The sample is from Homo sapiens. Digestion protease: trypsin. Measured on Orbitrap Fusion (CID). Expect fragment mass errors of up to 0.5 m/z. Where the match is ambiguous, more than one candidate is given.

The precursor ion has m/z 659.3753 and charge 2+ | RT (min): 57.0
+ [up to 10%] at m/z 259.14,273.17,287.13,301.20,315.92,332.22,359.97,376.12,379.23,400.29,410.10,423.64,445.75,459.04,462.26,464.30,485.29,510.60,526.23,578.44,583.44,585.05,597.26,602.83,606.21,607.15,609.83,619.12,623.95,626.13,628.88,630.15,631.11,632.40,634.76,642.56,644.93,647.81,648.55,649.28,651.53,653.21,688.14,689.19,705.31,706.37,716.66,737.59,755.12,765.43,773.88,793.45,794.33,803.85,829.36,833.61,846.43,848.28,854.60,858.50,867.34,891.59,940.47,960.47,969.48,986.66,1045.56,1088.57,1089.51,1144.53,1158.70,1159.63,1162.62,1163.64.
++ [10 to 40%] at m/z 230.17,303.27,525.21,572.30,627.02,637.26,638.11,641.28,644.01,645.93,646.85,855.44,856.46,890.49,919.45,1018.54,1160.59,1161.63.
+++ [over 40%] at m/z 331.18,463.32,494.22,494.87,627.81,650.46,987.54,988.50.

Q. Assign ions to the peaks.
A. 303.27 [a1+], 331.18 [b1+], 400.29 [a2+], 445.75 [y7++], 463.32 [y2+], 464.30 [y2+ isotope], 494.22 [y8++], 525.21 [b3+], 526.23 [b3+ isotope], 578.44 [y3+], 649.28 [y4+], 650.46 [prec-H2O++], 706.37 [y5+], 793.45 [y6+], 794.33 [y6+ isotope], 855.44 [b7+], 856.46 [b7+ isotope], 890.49 [y7+], 891.59 [y7+ isotope], 969.48 [y8-H2O+], 987.54 [y8+], 988.50 [y8+ isotope]

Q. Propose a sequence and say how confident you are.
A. [TMT6plex]-TPPSGADSK[TMT6plex] [near certain, 99%]